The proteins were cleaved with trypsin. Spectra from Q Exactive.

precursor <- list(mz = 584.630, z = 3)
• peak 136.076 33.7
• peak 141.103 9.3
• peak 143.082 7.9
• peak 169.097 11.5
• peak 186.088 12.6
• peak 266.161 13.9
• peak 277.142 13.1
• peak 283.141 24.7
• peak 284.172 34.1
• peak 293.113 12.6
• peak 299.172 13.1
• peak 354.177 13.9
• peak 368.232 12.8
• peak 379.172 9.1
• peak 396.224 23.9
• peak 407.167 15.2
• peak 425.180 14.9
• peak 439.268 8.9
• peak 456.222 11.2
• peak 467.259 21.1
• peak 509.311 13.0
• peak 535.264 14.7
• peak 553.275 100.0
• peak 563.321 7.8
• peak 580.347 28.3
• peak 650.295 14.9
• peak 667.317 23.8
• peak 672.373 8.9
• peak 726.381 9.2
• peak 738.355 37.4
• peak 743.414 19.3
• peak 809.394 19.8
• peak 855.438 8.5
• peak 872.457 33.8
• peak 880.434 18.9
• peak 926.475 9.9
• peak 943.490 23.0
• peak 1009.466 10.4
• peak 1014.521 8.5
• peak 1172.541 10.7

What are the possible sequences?
APANIIYEAAANPGDHK
Match probability: 98%

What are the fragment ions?
553.28 y5+, 738.36 y7+, 284.17 y2+, 872.46 b8+, 136.08 imm(Y), 580.35 b6+, 283.14 int(PAN), 396.22 int(PANI), 667.32 y6+, 943.49 b9+, 467.26 b5+, 809.39 y8+, 743.41 b7+, 880.43 y9+, 407.17 int(PGDH), 650.30 y6-NH3+, 535.26 y5-H2O+, 354.18 b4+, 266.16 y2-H2O+, 277.14 y5++, 299.17 int(ANI), 509.31 int(PANII), 293.11 int(YE), 186.09 int(AN), 169.10 b2+, 456.22 y4+, 1172.54 y11+, 1009.47 y10+, 926.48 b9-NH3+, 141.10 a2+, 726.38 b7-NH3+, 439.27 a5+, 672.37 int(PANIIY), 1014.52 b10+, 855.44 b8-NH3+, 143.08 int(AA), 563.32 b6-NH3+

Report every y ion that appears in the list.
y2, y4, y5, y6, y7, y8, y9, y10 and y11.

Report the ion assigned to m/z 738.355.
That's y7+ at m/z 738.355, in other words the last 7 residues (ANPGDHK), charge 1+.

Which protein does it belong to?
PITH domain-containing protein (FUG_LOCUS289765, A0A4E9DXC8, Gibberella zeae), residues 1196 to 1212; number of other genes with the same peptide: 1.

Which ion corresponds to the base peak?
m/z 553.275 = y5+; the last 5 residues (PGDHK), charge 1+.